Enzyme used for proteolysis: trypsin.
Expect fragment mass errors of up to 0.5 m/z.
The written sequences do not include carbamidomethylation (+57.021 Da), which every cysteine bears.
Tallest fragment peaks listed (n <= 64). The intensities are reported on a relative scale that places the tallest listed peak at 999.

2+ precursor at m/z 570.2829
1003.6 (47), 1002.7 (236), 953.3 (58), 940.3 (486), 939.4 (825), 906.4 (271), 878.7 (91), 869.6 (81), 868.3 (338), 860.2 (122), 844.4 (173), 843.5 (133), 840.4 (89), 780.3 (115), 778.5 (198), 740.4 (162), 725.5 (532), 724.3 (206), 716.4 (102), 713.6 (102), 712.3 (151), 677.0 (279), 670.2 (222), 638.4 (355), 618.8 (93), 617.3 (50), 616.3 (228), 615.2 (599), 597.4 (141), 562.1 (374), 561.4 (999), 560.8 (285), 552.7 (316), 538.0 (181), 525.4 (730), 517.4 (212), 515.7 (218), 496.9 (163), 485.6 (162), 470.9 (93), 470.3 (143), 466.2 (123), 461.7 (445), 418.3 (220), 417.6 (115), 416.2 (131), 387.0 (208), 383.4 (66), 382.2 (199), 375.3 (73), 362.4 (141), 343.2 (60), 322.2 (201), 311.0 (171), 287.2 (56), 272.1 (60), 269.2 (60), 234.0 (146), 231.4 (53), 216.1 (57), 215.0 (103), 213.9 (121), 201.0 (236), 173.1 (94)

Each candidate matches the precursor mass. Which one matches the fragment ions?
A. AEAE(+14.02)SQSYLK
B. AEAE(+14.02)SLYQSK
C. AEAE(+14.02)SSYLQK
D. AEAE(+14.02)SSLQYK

Answer B: AEAE(+14.02)SLYQSK. The matched b and y ions number 7 for A, 13 for B, 7 for C and 7 for D.

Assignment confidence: good
What each peak is: 561.4: p-H2O^2 | 939.4: y8 | 525.4: y4 | 615.2: b6 | 725.5: y6 | 940.3: y8 iso1 | 562.1: p-NH3^2 | 638.4: y5 | 868.3: y7 | 906.4: b8 | 201.0: b2 | 616.3: b6 iso1 | 387.0: a4 | 778.5: b7 | 234.0: y2 | 470.3: y8^2 | 173.1: a2 | 272.1: b3